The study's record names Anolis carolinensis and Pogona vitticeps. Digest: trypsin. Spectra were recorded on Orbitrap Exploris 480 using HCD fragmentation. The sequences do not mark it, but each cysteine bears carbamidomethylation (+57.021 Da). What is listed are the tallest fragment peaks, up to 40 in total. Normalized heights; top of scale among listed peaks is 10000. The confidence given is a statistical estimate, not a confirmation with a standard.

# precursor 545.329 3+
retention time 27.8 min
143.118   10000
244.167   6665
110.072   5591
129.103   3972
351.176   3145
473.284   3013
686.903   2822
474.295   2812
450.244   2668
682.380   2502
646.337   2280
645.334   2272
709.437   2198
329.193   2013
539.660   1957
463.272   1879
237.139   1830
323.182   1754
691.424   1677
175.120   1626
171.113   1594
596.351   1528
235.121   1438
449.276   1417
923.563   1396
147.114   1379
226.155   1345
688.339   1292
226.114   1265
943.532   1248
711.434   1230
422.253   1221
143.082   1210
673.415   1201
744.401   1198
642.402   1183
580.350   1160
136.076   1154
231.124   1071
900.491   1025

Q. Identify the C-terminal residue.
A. K, that is, lysine.

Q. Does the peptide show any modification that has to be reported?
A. No.

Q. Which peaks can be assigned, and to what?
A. 147.114 = y1+ +K | 244.167 = y2+ +P | 596.351 = y5+ +SKH | 709.437 = y6+ +L | 943.532 = y8+ +PH | 642.402 = y11++ +VKL | 351.176 = b4+ | 450.244 = b5+ +V | 691.424 = b7+ +KL | 463.272 = b9++ +PH | 129.103 = y1-H2O+ | 226.155 = y2-H2O+ | 673.415 = b7-H2O+ | 686.903 = b13-H2O++ | 323.182 = a4+ | 422.253 = a5+ | 539.660 = parent-NH3+++ | 110.072 = immonium H

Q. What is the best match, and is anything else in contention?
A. GGVHVKLPHLSKHPK
Confidence: 99%

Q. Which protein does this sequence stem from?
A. Creatine kinase M-type (CKM, A0A6J0T6F6, Pogona vitticeps), residues 293 to 307.